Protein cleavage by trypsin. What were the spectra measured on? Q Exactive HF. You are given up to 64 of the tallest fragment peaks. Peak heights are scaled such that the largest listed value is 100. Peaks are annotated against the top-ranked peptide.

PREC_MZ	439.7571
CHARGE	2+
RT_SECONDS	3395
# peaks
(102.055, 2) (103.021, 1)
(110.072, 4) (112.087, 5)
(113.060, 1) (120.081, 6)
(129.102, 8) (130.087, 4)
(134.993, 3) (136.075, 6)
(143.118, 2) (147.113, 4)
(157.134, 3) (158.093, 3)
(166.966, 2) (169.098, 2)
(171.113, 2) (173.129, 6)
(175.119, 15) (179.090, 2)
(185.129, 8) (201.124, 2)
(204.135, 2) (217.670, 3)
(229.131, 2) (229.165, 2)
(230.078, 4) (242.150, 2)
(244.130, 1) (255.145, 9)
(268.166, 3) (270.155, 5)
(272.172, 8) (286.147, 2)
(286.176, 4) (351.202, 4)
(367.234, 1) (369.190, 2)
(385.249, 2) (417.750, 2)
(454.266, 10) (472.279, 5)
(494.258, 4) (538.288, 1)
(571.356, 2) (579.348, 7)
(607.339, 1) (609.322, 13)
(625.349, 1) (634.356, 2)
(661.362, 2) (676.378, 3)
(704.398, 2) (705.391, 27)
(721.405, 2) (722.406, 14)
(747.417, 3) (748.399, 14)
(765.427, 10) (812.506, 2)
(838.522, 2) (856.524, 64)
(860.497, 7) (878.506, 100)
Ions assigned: nothing assigned
Peptide candidates: none found